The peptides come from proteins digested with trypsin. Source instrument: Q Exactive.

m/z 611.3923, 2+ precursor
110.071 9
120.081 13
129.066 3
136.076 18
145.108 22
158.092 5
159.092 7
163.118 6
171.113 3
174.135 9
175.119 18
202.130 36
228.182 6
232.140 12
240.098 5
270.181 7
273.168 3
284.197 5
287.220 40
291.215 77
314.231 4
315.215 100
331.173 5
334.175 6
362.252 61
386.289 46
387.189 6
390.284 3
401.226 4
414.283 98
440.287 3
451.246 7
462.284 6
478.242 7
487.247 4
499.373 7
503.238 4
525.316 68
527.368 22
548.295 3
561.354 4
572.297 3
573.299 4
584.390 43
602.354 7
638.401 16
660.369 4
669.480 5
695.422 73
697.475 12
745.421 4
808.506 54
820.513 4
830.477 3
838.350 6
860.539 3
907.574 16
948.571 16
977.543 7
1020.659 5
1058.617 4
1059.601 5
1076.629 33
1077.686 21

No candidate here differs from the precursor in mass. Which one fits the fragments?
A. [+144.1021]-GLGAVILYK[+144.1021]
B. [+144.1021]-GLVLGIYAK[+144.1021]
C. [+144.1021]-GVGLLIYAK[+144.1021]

Best fit: B

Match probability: 99%
Peak assignments: 315.215 b(2)+, 414.283 b(3)+, 291.215 y(1)+, 695.422 y(5)+, 525.316 y(3)+, 362.252 y(2)+, 808.506 y(6)+, 386.289 a(3)+, 584.390 b(5)+, 287.220 a(2)+, 202.130 b(1)+, 145.108 intact tag, 527.368 b(4)+, 136.076 imm Y, 907.574 y(7)+, 638.401 y(4)+, 697.475 b(6)+, 174.135 a(1)+, 270.181 internal VLG, 499.373 a(4)+, 334.175 internal GIY, 669.480 a(6)+, 1020.659 y(8)+, 284.197 internal LGI, 171.113 internal LG, 860.539 b(7)+